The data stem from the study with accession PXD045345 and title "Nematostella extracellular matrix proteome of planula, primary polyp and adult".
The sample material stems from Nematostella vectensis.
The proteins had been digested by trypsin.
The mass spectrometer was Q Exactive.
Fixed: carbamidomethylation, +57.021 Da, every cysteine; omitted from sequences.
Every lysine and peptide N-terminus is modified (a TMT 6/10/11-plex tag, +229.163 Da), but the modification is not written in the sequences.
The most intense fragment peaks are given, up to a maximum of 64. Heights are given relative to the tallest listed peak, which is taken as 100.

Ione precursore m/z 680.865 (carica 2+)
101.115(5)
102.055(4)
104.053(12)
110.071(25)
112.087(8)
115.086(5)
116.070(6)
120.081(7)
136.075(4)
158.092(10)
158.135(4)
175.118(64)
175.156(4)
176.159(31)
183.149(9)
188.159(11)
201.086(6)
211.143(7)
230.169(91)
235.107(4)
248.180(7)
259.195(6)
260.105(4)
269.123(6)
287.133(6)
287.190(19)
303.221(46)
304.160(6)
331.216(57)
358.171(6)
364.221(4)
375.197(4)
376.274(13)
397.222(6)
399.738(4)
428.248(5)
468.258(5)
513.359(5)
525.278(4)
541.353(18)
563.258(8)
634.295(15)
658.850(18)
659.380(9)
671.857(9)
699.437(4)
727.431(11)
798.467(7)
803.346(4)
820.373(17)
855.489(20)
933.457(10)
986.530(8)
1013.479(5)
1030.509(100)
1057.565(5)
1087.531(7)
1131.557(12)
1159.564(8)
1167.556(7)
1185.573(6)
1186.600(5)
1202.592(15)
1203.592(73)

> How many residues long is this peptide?
Its length is 10 residues.

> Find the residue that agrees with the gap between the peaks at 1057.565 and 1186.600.
The gap equals 129.035 and corresponds to glutamate (E), which has a residue mass of 129.043.

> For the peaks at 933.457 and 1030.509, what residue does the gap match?
A gap of 97.052 fits proline (P), residue mass 97.053.

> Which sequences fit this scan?
- TPLWAGMAER, very high

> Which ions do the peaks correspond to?
m/z 175.118: y1 +R
m/z 304.160: y2 +E
m/z 375.197: y3 +A
m/z 563.258: y5 +GM
m/z 634.295: y6 +A
m/z 820.373: y7 +W
m/z 933.457: y8 +L
m/z 1030.509: y9 +P
m/z 331.216: b1 +T
m/z 541.353: b3 +PL
m/z 727.431: b4 +W
m/z 798.467: b5 +A
m/z 855.489: b6 +G
m/z 986.530: b7 +M
m/z 1057.565: b8 +A
m/z 1186.600: b9 +E
m/z 158.092: y1-NH3
m/z 287.133: y2-NH3
m/z 358.171: y3-NH3
m/z 803.346: y7-NH3
m/z 1013.479: y9-NH3
m/z 303.221: a1
m/z 513.359: a3
m/z 699.437: a4
m/z 671.857: parent-H2O(2+)
m/z 183.149: int PL-CO
m/z 201.086: int AE
m/z 211.143: int PL
m/z 260.105: int AGM
m/z 397.222: int PLW
m/z 468.258: int PLWA
m/z 525.278: int PLWAG
m/z 102.055: Imm-E
m/z 104.053: Imm-M
m/z 112.087: Imm-R-NH3
m/z 230.169: whole tag

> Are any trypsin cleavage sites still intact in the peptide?
There are none.

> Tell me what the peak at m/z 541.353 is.
m/z: 541.353 | Ion: b3 | Description: the first 3 residues (TPL), charge 1+